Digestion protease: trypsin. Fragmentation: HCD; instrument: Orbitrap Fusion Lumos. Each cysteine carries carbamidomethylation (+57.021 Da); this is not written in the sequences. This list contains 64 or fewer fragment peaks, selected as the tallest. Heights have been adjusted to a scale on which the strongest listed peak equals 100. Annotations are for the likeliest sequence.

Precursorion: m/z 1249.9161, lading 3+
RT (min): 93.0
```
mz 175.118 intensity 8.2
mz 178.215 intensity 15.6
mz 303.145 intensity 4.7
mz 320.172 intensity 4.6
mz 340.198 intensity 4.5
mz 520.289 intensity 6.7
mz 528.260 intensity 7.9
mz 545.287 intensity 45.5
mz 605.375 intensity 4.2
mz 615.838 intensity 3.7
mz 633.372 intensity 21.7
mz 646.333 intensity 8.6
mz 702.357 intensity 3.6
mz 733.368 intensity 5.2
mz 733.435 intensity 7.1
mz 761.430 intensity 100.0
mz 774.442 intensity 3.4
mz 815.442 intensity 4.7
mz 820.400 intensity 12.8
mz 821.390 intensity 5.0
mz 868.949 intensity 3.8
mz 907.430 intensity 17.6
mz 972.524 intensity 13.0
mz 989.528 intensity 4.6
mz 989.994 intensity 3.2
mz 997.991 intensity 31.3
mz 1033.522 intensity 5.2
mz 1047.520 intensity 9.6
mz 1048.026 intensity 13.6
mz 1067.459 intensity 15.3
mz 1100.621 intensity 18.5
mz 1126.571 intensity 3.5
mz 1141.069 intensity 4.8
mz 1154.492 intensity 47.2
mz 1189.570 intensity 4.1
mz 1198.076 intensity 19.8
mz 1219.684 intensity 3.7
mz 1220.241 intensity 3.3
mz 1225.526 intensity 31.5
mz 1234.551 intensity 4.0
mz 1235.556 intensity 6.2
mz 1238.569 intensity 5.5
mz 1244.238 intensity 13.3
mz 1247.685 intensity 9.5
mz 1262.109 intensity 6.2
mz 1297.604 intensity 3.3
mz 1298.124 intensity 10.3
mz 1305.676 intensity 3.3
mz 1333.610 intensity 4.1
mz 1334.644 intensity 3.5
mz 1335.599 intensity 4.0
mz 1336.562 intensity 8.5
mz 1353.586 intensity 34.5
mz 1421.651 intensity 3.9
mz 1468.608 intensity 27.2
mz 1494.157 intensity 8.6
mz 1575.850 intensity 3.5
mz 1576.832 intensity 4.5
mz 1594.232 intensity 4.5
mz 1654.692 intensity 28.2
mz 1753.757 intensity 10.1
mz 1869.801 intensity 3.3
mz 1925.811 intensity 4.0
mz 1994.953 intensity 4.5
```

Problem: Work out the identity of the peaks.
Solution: 175.12: y1, 545.29: y4, 646.33: y5, 733.37: y6, 820.40: y7, 907.43: y8, 1067.46: y9, 1154.49: y10, 1225.53: y11, 1353.59: y12, 1468.61: y13, 1654.69: y14, 1753.76: y15, 1925.81: y17, 1494.16: y27++, 320.17: b2, 520.29: b4, 633.37: b5, 761.43: b6, 972.52: b8, 1100.62: b9, 1247.69: b10, 1575.85: b14, 1994.95: b18, 997.99: b18++, 1047.52: b19++, 1198.08: b21++, 1262.11: b22++, 528.26: y4-NH3, 1336.56: y12-NH3, 303.15: b2-NH3, 615.84: b10-NH3++, 1189.57: b21-NH3++, 605.38: a5, 733.44: a6, 1244.24: p-NH3+++, 340.20: PNK internal, 1048.03: b19++ iso1

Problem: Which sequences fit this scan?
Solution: YRSLLQPNKFGGTICSGDVWDQASCSSSTPCIR
Confidence: near certain

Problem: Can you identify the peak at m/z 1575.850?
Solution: What appears at m/z 1575.850 is b14, namely the first 14 residues (YRSLLQPNKFGGTI), charge 1+.